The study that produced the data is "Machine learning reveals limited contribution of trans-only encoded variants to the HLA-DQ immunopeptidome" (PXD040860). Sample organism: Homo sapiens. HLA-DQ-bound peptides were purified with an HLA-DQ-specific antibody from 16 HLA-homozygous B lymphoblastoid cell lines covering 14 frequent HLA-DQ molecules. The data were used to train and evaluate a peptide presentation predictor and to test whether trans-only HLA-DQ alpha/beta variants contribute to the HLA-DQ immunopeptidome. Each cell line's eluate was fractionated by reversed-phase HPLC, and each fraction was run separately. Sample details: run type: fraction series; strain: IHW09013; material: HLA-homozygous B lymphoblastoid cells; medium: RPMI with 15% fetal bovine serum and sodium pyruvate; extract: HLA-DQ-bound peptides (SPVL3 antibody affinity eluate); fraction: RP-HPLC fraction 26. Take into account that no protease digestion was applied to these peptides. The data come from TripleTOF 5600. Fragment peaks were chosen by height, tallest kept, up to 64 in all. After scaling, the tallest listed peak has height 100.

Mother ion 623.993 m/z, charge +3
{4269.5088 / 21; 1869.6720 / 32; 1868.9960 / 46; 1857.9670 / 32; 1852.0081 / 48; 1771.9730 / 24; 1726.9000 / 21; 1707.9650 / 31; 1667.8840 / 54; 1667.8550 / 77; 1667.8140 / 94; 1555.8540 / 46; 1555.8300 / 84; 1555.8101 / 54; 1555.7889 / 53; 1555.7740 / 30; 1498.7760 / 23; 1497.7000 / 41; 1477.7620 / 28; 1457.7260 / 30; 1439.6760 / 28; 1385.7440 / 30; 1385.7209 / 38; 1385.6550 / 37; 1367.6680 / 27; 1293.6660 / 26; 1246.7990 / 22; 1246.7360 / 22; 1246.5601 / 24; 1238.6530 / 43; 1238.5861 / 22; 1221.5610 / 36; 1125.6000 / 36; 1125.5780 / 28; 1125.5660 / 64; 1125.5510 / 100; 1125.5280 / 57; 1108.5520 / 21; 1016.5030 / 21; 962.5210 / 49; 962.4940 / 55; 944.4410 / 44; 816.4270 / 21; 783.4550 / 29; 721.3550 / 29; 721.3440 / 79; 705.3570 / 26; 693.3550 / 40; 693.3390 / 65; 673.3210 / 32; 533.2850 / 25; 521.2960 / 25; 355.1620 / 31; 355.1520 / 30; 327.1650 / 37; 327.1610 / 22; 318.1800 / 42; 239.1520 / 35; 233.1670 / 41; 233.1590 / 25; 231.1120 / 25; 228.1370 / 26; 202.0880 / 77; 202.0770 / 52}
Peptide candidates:
#1 SNLGIFIYQLCNNRKS	99%
Formula: C82H132N24O24S; Calculated mass: 1868.9567 Da; Cleavages seen: 8 of 15; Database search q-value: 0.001; Taxon: Homo sapiens; Residues the ladder does not order: S1-N2, Q9-L10, C11-S16
Fragment annotation:
721.3440	y6
962.4940	y8
1125.5510	y9
1238.6530	y10
1385.7209	y11
693.3550	y11^2
1498.7760	y12
1555.8101	y13
202.0770	b2
816.4270	y7-18
944.4410	y8-18
1108.5520	y9-17
1221.5610	y10-17
1367.6680	y11-18
355.1620	b4-17
318.1800	int(GIF)